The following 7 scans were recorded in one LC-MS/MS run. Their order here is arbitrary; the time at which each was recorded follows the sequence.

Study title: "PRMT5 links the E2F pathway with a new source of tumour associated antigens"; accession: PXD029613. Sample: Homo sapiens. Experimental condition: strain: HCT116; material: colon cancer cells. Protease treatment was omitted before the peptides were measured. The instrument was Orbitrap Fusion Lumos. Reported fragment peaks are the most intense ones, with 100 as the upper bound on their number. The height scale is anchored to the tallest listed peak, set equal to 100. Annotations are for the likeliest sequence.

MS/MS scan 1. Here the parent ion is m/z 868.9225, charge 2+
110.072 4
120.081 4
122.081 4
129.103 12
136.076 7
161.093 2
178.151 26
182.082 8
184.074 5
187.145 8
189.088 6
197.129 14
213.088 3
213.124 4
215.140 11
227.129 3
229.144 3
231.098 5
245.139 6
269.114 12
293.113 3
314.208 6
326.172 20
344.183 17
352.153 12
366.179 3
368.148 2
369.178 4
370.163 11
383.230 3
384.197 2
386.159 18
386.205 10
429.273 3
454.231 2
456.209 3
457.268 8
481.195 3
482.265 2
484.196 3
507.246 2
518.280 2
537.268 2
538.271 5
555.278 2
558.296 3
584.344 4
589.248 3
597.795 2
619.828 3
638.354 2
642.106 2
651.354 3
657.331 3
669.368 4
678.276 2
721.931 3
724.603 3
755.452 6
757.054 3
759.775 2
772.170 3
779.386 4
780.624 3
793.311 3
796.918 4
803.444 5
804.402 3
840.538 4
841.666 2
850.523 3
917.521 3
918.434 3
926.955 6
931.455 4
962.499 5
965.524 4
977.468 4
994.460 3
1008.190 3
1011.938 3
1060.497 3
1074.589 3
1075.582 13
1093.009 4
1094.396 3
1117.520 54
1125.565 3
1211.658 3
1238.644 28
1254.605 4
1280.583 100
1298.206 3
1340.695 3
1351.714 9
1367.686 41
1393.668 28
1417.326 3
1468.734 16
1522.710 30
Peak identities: imm(Y) = 136.076, internal-TS-CO = 161.093, y1 = 182.082, a2 = 187.145, internal-TS = 189.088, b2-H2O = 197.129, internal-TE-H2O = 213.088, b2 = 215.140, internal-TE = 231.098, y2 = 269.114, internal-YE = 293.113, b3-H2O = 326.172, b3 = 344.183, y3-H2O = 352.153, y3 = 370.163, a4 = 429.273, b4 = 457.268, y4-H2O = 481.195, internal-TEIY = 507.246, b10++ = 619.828, y7 = 931.455, b8 = 962.499, y8 = 1060.497, b9 = 1075.582, y9 = 1117.520, b10 = 1238.644, y10 = 1280.583, b11 = 1367.686, y11 = 1393.668, b12 = 1468.734, y12 = 1522.710
Match: LTEIYGERLYETSY 0.99
Recorded at 67.2 min

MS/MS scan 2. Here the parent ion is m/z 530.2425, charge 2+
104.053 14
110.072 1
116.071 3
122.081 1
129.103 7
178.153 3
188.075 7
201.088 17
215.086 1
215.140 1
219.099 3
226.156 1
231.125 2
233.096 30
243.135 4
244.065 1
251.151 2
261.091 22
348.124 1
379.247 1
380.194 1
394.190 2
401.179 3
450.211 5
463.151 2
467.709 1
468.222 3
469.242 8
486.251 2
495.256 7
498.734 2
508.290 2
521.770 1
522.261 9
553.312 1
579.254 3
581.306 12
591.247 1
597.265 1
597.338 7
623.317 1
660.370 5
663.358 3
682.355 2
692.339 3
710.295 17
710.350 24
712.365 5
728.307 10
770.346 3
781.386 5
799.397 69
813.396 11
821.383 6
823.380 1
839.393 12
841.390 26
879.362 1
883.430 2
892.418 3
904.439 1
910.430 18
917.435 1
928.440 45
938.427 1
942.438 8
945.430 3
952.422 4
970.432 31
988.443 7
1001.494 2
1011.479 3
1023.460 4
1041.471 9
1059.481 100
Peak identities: imm(M) = 104.053, imm(H) = 110.072, y2-H2O = 201.088, internal-LE-CO = 215.140, y2 = 219.099, a2 = 233.096, internal-LE = 243.135, internal-HL = 251.151, b2 = 261.091, b3 = 348.124, internal-KHL = 379.247, internal-HLE = 380.194, b4 = 463.151, internal-SDKH = 468.222, y4 = 469.242, internal-KHLE = 508.290, b5 = 591.247, y5 = 597.338, b6-H2O = 710.295, y6 = 712.365, b6 = 728.307, y7-H2O = 781.386, y7 = 799.397, a7 = 813.396, b7-H2O = 823.380, b7 = 841.390, y8-H2O = 910.430, y8 = 928.440, a8 = 942.438, b8-H2O = 952.422, b8 = 970.432, precursor = 1059.481
Match: MESDKHLEA 0.99
Recorded at 27.7 min

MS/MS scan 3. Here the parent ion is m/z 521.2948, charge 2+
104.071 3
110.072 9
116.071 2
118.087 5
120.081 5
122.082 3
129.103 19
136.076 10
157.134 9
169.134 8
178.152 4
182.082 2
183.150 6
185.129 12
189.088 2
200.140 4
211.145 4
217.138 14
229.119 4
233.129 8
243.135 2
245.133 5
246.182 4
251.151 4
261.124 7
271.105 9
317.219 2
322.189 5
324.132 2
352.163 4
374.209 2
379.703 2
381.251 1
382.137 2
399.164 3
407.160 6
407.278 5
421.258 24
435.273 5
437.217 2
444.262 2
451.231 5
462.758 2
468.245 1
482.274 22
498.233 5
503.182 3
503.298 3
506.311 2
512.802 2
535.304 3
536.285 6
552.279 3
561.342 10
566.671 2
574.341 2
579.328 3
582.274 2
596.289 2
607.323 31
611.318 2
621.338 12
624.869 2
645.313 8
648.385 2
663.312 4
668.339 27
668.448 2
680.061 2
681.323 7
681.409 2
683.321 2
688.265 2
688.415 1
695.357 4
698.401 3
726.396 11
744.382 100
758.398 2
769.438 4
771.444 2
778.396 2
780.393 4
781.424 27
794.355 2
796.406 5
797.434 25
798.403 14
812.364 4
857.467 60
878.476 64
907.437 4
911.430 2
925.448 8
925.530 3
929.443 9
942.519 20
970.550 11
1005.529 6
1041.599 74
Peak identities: imm(H) = 110.072, y1 = 118.087, imm(F) = 120.081, a2 = 157.134, b2 = 185.129, internal-LHA = 322.189, internal-HAD = 324.132, a4 = 407.278, y3 = 421.258, b4 = 435.273, internal-LHAD = 437.217, b8++ = 462.758, b5 = 506.311, y4 = 536.285, y5 = 607.323, b6 = 621.338, y6 = 744.382, y7 = 857.467, y8 = 970.550
Match: ALLHADFRV 0.99
Probably co-isolated: RLPDPFAKV [z=2] - y2 = 246.182, y3 = 317.219, b4 = 482.274, y5 = 561.342, b5 = 579.328, b6 = 726.396, b7 = 797.434, b8 = 925.530
Recorded at 54.0 min

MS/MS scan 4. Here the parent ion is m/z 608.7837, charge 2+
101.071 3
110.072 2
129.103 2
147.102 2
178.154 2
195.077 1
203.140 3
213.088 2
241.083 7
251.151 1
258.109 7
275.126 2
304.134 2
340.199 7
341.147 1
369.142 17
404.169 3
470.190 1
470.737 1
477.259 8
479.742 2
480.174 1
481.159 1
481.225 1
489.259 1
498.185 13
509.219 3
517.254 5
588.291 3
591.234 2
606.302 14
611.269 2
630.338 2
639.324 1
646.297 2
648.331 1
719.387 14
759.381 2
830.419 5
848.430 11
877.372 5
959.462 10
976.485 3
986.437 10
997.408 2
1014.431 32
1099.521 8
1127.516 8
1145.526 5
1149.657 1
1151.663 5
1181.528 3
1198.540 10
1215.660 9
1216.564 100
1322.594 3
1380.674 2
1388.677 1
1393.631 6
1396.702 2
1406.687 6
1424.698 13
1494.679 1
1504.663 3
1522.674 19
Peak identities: imm(Q) = 101.071, imm(H) = 110.072, y2 = 203.140, a2 = 213.088, b2 = 241.083, internal-HL = 251.151, internal-EQ = 258.109, internal-HH = 275.126, y3 = 340.199, a3 = 341.147, b3 = 369.142, internal-EHH = 404.169, a4 = 470.190, y4 = 477.259, y8-H2O++ = 479.742, b4-H2O = 480.174, b4-NH3 = 481.159, b4 = 498.185, internal-IEHH = 517.254, y5-H2O = 588.291, y5 = 606.302, b5 = 611.269, y6 = 719.387, y7-H2O = 830.419, y7 = 848.430, b7 = 877.372, y8-NH3 = 959.462, y8 = 976.485, a8 = 986.437, b8-NH3 = 997.408, b8 = 1014.431, a9 = 1099.521, b9 = 1127.516, precursor = 1216.564
Match: (pyro)-QEQEIEHHLA 0.99
Recorded at 50.0 min

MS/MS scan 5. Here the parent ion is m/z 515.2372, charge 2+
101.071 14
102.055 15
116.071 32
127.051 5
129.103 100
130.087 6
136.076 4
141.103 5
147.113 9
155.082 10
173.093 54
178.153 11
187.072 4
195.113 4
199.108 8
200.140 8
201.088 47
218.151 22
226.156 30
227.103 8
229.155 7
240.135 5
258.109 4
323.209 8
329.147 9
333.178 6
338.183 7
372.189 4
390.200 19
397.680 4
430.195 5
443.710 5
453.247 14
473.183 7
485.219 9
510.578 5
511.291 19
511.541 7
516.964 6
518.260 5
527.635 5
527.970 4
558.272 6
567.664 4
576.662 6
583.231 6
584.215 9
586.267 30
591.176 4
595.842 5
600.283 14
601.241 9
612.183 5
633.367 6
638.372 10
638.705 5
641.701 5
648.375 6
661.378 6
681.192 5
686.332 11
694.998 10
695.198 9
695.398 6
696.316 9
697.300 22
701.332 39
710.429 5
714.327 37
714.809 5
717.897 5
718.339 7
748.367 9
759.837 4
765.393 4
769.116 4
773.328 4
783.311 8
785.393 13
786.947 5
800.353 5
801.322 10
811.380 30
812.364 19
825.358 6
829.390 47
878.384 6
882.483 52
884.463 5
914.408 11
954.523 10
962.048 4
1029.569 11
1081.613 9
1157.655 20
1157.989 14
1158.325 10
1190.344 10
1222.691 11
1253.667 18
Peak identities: imm(Q) = 101.071, imm(E) = 102.055, y1 = 116.071, a2 = 173.093, b2 = 201.088, y2 = 229.155, b3 = 329.147, internal-SHL = 338.183, b4 = 430.195, y4 = 453.247, internal-TM(ox)SH = 473.183, internal-M(ox)SHL = 485.219, y5 = 600.283, y6 = 701.332, y7-CH4SO = 765.393, a7 = 773.328, b7-H2O = 783.311, b7 = 801.322, y7-H2O = 811.380, y7-NH3 = 812.364, y7 = 829.390, b8 = 914.408
Match: AEQTM(ox)SHLP 0.99
Recorded at 32.3 min

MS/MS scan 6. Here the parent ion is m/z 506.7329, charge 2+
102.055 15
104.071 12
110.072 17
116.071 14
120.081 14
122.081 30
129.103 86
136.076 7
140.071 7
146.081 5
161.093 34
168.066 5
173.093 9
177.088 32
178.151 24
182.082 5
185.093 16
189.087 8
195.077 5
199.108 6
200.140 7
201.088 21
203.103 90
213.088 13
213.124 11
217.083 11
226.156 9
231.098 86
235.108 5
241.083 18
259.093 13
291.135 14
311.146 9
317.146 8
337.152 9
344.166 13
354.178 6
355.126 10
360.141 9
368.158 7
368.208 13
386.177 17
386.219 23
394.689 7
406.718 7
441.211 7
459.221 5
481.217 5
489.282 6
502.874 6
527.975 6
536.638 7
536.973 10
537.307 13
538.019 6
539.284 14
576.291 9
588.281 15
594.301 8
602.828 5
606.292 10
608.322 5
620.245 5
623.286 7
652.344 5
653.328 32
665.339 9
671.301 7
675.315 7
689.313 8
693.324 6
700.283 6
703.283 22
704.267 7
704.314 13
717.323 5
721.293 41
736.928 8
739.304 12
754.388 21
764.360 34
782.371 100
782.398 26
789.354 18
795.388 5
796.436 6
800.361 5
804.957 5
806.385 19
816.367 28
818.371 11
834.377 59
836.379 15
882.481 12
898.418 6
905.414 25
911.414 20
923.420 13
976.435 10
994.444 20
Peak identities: imm(E) = 102.055, imm(F) = 120.081, y2 = 177.088, a2 = 203.103, b2-H2O = 213.088, b2 = 231.098, b3 = 360.141, internal-ENKS = 459.221, y5 = 539.284, y6 = 653.328, b6-H2O = 671.301, b6 = 689.313, y7-H2O = 764.360, y7 = 782.371, b7-H2O = 818.371, b7 = 836.379, y8 = 911.414, b8 = 923.420
Match: TEENKSFSA 0.99
Recorded at 30.0 min

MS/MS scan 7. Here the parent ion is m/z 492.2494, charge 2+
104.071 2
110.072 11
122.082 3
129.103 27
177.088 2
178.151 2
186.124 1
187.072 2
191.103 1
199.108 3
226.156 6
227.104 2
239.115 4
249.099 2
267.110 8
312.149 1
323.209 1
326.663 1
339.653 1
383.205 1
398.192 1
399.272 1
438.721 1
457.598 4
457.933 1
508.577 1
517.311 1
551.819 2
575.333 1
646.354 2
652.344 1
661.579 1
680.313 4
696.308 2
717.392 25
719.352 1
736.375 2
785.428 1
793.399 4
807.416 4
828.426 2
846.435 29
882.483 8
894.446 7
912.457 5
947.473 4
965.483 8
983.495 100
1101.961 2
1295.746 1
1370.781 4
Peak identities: imm(H) = 110.072, y2 = 177.088, a2 = 239.115, b2-H2O = 249.099, b2 = 267.110, b5++ = 312.149, b8-H2O++ = 438.721, y5 = 517.311, y6 = 646.354, y7 = 717.392, b6-NH3 = 719.352, b6 = 736.375, b7 = 807.416, y8-H2O = 828.426, y8 = 846.435, b8 = 894.446, precursor = 983.495
Match: HEAERIASA 0.99
Recorded at 25.5 min